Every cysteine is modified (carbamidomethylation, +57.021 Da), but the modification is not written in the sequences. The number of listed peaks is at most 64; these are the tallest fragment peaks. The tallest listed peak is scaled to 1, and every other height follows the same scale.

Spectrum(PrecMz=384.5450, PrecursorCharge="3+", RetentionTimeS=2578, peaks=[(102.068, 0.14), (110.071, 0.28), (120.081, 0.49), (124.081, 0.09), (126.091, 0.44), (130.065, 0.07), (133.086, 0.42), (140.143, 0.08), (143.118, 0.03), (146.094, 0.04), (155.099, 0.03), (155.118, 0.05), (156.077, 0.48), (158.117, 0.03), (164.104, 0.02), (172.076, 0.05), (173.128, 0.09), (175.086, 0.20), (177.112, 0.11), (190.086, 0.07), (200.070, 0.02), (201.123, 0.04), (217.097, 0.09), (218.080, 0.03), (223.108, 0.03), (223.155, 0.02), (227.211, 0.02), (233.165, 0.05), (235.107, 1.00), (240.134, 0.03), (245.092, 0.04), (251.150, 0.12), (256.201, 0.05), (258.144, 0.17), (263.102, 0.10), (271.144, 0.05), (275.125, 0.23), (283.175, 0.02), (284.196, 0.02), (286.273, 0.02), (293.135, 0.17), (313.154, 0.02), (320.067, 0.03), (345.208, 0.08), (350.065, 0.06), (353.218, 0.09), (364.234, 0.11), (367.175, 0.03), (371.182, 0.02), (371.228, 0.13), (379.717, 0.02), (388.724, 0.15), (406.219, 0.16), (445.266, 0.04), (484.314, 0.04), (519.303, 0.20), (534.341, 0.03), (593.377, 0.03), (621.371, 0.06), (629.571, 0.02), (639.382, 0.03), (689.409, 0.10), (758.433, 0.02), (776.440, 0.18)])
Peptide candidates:
1. DFLSK[Acetyl]ILHH (99%)
Mods: acetylation on K5; Precursor error: -0.3 ppm; Matched intensity: 72%; Source protein: ABC-type polar-amino-acid transporter (gluA, O50495); Precursor neutral mass: 1150.613 Da
Labelled peaks: Imm-H at 110.071, Imm-F at 120.081, Imm-K(ac)-NH3 at 126.091, Imm-K(ac) at 143.118, y1+ at 156.077, int. LS-CO at 173.128, int. LS at 201.123, int. LH-CO at 223.155, a2+ at 235.107, int. SK[Acetyl]-H2O at 240.134, b2-H2O+ at 245.092, int. LH at 251.150, int. K[Acetyl]I-CO at 256.201, int. SK[Acetyl] at 258.144, b2+ at 263.102, y2-H2O+ at 275.125, int. K[Acetyl]I at 284.196, y2+ at 293.135, y5++ at 345.208, int. LSK[Acetyl]-H2O at 353.218, int. ILH at 364.234, int. LSK[Acetyl] at 371.228, y6-H2O++ at 379.717, y6++ at 388.724, y3+ at 406.219, y7++ at 445.266, int. LSK[Acetyl]I at 484.314, y4+ at 519.303, int. K[Acetyl]ILH at 534.341, y5+ at 689.409, y6-H2O+ at 758.433, y6+ at 776.440

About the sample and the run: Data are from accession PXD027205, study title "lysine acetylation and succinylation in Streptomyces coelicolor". In terms of species, the sample is from Streptomyces coelicolor. Conditions of this sample: strain: M145; material: mycelium cells; medium: TSB with 50 mM glucose; time: log phase, 2 days. The peptides result from digestion with trypsin. Note that the data were acquired on Q Exactive HF-X with HCD fragmentation.